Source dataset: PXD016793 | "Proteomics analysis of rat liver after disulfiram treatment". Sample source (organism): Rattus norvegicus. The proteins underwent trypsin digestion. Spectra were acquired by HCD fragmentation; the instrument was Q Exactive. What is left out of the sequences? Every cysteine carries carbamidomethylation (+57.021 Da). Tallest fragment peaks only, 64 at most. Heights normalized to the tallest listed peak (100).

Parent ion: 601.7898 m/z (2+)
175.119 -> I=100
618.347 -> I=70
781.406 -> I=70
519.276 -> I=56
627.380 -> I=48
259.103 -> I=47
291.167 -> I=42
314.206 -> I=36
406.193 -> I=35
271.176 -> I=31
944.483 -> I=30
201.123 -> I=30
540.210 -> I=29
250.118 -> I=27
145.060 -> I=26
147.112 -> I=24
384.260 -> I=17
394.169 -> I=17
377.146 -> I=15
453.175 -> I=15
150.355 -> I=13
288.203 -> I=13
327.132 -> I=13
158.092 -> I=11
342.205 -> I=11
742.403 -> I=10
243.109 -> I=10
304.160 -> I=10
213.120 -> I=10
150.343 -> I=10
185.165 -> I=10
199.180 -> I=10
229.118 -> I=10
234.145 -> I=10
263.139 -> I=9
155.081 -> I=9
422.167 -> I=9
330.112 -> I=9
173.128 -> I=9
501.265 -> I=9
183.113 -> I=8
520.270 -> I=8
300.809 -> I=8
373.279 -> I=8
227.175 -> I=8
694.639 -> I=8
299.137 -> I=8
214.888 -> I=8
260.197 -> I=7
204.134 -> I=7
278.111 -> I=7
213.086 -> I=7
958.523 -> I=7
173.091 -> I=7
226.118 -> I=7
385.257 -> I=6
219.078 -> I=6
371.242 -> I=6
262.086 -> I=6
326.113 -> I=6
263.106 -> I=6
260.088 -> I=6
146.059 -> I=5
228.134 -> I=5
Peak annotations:
mz,ion
147.11,y1
234.15,y2
291.17,y3
406.19,y4
519.28,y5
618.35,y6
781.41,y7
944.48,y8
145.06,b2
259.10,b3
422.17,b4
501.27,y5-H2O
394.17,a4
260.09,int N[Deamidated]GS
Matches:
1. SGNYYVIN[Deamidated]GSK - 0.99
Formula: C53H79N13O19
Theoretical neutral mass: 1201.5615 Da
Mass error: +2.9 ppm
Explained intensity: 40%
Cleavages seen: 9 of 10
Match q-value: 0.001
Precursor neutral mass: 1201.565 Da
Residues whose order the peaks leave open: S1-G2